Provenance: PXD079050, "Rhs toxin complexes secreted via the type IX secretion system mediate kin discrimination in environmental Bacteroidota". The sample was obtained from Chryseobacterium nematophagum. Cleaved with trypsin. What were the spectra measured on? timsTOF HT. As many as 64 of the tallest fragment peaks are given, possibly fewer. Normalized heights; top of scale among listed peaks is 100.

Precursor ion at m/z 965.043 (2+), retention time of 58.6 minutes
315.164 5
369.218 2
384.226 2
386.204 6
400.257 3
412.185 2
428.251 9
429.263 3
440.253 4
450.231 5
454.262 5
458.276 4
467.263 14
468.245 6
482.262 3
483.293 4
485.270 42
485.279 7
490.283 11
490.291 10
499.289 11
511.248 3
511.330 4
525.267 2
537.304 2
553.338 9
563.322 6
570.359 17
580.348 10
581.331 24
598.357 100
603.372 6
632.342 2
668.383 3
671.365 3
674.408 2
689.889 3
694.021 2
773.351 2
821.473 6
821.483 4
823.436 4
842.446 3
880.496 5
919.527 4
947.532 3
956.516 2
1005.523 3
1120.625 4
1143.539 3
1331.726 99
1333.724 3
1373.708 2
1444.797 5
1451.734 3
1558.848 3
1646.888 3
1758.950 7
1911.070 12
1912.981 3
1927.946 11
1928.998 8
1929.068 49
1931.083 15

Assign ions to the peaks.
315.164 (internal LSN); 386.204 (internal ALSN); 412.185 (internal PNAE); 428.251 (internal LSNI); 467.263 (b5-H2O); 468.245 (b5-NH3); 485.270 (b5); 490.291 (y4); 511.248 (internal PNAEV); 570.359 (a6); 580.348 (b6-H2O); 581.331 (b6-NH3); 598.357 (b6); 603.372 (y5); 674.408 (y6); 821.473 (y7); 823.436 (y15++); 880.496 (b9); 956.516 (p-NH3++); 1120.625 (y10); 1331.726 (y12); 1444.797 (y13); 1558.848 (y14); 1758.950 (y16); 1929.068 (p)

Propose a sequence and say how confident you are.
VALSNIPNAEVFAITLEK - confident

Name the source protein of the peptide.
Anti-sigma K factor RskA C-terminal domain-containing protein (D1632_11330, A0A3M7LD77), residues 230 to 247 (not unique: other genes encoding it, 1).

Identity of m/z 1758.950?
m/z 1758.950 = y16; the last 16 residues (LSNIPNAEVFAITLEK), charge 1+.